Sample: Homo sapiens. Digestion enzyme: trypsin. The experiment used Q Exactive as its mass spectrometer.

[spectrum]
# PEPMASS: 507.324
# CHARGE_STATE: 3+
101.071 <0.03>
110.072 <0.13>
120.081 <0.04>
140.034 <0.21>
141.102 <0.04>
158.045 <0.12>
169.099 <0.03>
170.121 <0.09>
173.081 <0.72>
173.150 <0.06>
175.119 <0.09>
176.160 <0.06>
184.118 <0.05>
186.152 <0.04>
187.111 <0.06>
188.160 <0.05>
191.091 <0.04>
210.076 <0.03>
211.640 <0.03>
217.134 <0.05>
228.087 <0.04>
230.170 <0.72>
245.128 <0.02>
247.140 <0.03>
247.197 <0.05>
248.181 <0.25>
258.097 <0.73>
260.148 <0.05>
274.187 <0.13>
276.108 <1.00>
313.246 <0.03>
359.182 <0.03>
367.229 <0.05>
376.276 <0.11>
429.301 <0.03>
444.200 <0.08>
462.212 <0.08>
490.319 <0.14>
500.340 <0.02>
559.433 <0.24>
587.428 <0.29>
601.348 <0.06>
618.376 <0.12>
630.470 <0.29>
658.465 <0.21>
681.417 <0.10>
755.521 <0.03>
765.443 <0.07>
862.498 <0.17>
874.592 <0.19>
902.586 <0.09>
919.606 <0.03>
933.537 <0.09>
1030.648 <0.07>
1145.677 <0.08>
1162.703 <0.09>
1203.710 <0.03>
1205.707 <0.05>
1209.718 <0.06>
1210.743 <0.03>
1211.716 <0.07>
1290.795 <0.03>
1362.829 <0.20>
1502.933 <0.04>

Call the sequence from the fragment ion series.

The 3+ precursor ion, m/z 507.324, has neutral mass 1518.950 Da.

y ions: C-terminus first, starting mass water plus a proton (19.018):
y1 376.276: +357.258 = K(+229.16)
y2 490.319: +114.043 = N
y3 618.376: +128.057 = Q
y4 765.443: +147.067 = F
y5 862.498: +97.055 = P
y6 933.537: +71.039 = A
Delta (MH+ - last y): 586.42 = K(+229.16) with the terminal +229.16

b series, N-terminal end first, starting from the mass of a proton (1.007):
b1 587.428: +586.421 = K(+229.16) with the terminal +229.16
b2 658.465: +71.037 = A
b3 755.521: +97.056 = P
b4 902.586: +147.065 = F
b5 1030.648: +128.062 = Q
Step from the last b ion to MH+ less water: 471.30 = tentatively K(+229.16) + N, order unknown

Matched peptide: [TMT6plex]-K[TMT6plex]APFQNK[TMT6plex]. Calculated mass: 1518.949 Da.

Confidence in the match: 99%
What each peak is: y(1) = 376.28 | y(2) = 490.32 | y(3) = 618.38 | y(4) = 765.44 | y(5) = 862.50 | y(6) = 933.54 | b(1) = 587.43 | b(2) = 658.47 | b(3) = 755.52 | b(4) = 902.59 | b(5) = 1030.65 | y(3)-NH3 = 601.35 | a(1) = 559.43 | a(2) = 630.47 | a(4) = 874.59 | imm Q = 101.07 | imm F = 120.08 | whole tag = 230.17